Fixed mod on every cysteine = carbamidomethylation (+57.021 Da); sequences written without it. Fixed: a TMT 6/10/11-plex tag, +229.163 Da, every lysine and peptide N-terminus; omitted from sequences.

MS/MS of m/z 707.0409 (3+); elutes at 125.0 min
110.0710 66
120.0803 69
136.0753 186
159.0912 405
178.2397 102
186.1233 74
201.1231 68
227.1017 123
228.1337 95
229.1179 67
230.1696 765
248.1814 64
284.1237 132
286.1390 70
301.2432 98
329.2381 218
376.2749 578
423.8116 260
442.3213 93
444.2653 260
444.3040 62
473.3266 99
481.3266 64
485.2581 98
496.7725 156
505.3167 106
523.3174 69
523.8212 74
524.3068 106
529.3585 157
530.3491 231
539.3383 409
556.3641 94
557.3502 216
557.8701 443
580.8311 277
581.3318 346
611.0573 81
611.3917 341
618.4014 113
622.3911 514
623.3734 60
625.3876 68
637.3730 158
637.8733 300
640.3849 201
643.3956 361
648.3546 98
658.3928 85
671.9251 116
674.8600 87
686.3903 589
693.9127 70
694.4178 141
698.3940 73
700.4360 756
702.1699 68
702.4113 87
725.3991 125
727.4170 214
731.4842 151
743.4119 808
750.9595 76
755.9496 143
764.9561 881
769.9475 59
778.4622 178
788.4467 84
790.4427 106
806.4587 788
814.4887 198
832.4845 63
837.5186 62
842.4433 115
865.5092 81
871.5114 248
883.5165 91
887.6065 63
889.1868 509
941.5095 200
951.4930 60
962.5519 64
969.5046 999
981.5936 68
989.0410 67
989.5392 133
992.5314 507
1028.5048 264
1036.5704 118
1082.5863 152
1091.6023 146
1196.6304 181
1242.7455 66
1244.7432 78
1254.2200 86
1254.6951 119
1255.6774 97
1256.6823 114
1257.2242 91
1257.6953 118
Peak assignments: 136.0753 Y immonium; 159.0912 W immonium; 230.1696 whole tag; 286.1390 int VGE; 301.2432 a1; 329.2381 b1; 376.2749 y1; 442.3213 b2; 539.3383 y2; 556.3641 b3; 625.3876 b4-H2O; 640.3849 y3; 643.3956 b4; 727.4170 y4; 778.4622 a5; 788.4467 b5-H2O; 806.4587 b5; 842.4433 y5; 992.5314 b6; 1028.5048 y7; 1091.6023 b7
Sequences that fit:
- VLNSYWVGEDSTYK [99%]
PTMs: only the fixed ones
Formula: C92[13C]8H149N19[15N]2O29
Theoretical neutral mass: 2118.1039 Da
Precursor mass error: -1.4 ppm
Backbone bonds with an ion: 12 of 13
Observed mass: 2118.101 Da
Apparently also in the isolation window: VDIEGPEINVEGVEGGLKGPK/4 at m/z 706.66, with 444.2653 b2; 473.3266 y2; 530.3491 y3; 557.3502 b3; 686.3903 b4; 743.4119 b5; 887.6065 y4; 969.5046 b7; 1082.5863 b8; 1196.6304 b9

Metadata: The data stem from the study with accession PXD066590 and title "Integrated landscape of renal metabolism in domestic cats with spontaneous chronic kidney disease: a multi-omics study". Organism(s): Felis catus. Recorded for this sample: material: kidney medulla. The proteins were cleaved with trypsin. Which instrument? Orbitrap Fusion Lumos.